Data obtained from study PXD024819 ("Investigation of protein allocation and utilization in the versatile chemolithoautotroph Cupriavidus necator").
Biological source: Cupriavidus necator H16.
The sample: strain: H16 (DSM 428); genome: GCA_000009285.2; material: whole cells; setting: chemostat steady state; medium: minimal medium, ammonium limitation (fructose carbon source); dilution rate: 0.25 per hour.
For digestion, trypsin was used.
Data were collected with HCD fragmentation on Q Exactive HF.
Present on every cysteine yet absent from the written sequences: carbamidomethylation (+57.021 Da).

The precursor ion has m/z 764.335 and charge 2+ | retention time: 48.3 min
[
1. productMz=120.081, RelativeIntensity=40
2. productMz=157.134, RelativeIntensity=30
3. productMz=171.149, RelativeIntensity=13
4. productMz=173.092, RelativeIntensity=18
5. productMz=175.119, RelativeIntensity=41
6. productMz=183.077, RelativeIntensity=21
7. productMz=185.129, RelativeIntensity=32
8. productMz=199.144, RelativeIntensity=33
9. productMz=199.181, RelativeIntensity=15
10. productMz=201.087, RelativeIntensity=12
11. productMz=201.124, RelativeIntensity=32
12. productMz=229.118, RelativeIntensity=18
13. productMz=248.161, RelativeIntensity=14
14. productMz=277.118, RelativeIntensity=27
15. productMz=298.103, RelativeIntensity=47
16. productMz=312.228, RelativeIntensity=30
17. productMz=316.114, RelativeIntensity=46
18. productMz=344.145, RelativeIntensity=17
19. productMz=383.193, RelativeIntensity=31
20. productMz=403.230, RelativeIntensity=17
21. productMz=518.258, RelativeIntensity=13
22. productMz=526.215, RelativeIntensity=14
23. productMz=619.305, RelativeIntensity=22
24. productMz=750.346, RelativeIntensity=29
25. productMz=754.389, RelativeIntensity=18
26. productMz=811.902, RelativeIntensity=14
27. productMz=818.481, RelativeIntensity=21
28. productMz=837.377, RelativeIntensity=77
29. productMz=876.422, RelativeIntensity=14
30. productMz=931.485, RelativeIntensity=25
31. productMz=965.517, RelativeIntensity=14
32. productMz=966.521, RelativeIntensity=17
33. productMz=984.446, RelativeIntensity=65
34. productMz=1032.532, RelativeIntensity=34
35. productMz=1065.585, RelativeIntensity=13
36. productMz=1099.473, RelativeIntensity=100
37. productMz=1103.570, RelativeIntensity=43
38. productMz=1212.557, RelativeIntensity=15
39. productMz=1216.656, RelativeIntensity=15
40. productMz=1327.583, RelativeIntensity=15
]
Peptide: EADIDFSMTDIDR
Match probability: 99%
Molecular formula: C63H98N16O26S; Calculated mass: 1526.6559 Da; Explained intensity: 59%; Protein match: Dihydroxy-acid dehydratase (ilvD, Q0K4J3); Neutral mass: 1526.655 Da
Matched peaks:
120.081,Imm-F
173.092,a2
175.119,y1
183.077,b2-H2O
201.087,b2
201.124,int DI-CO
229.118,int DI
298.103,b3-H2O
316.114,b3
344.145,int DID
403.230,y3
518.258,y4
526.215,b5-H2O
619.305,y5
750.346,y6
837.377,y7
984.446,y8
1099.473,y9
1212.557,y10
1327.583,y11